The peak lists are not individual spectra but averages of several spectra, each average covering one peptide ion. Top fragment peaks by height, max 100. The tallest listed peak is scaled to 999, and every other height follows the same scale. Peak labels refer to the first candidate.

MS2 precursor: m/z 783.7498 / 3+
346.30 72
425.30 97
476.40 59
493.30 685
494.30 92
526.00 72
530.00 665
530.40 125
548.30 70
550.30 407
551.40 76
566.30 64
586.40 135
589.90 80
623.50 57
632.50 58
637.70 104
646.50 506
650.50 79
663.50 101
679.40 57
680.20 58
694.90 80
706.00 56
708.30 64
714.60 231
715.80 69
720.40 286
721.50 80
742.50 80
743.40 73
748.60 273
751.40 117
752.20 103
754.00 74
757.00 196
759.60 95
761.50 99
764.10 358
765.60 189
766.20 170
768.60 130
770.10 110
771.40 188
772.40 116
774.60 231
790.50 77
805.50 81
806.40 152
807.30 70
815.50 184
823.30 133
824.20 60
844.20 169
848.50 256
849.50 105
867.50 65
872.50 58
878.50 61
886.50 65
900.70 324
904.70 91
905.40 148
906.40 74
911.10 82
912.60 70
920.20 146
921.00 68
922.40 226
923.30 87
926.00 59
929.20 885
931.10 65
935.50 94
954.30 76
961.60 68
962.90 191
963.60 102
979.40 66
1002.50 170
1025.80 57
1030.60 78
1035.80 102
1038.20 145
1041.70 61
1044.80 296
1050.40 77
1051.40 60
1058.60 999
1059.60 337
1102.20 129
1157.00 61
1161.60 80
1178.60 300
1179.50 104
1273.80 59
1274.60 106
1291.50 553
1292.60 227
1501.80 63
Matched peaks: {"y3": 346.30, "y4": 493.30, "y4 isotope": 494.30, "y11^2+": 530.00, "y5": 550.30, "y5 isotope": 551.40, "y12^2+": 586.40, "b12^2+": 589.90, "b13^2+": 646.50, "y13^2+": 650.50, "y6": 663.50, "b14^2+": 694.90, "y15^2+": 714.60, "y7": 720.40, "y7 isotope": 721.50, "b15-H2O^2+": 742.50, "b15^2+": 751.40, "y16^2+": 764.10, "b17-H2O^2+ or b8-NH3": 806.40, "b17^2+": 815.50, "b8": 823.30, "b8 isotope": 824.20, "b18^2+": 844.20, "y9": 848.50, "y9 isotope": 849.50, "b19^2+": 900.70, "b9-NH3": 905.40, "b9-NH3 isotope": 906.40, "b20-H2O^2+": 920.20, "b9": 922.40, "b9 isotope": 923.30, "b20^2+": 929.20, "y10": 961.60, "y21^2+": 962.90, "b10": 979.40, "b21^2+": 1002.50, "b22^2+": 1038.20, "y22^2+": 1044.80, "b11": 1050.40, "b11 isotope": 1051.40, "y11": 1058.60, "y11 isotope": 1059.60, "b23^2+": 1102.20, "b12": 1178.60, "b12 isotope": 1179.50, "b13-NH3": 1274.60, "b13": 1291.50, "b13 isotope": 1292.60, "b15": 1501.80}
Proposed peptide: NFYGGNGIVGAQIPLGAGIGFAQK (99%)
Monoisotopic mass: 2348.2277 Da
Intensity explained: 70%
Source protein: Pyruvate dehydrogenase E1 component subunit alpha, mitochondrial (pda1, Q10489)
Location: 176-199
Order not fixed by the main ion series: N1-F2, G4-I8, G16-A17

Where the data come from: The sample was sourced from Schizosaccharomyces pombe. How were the ions fragmented? By CID. Fragment tolerance: 0.5 m/z.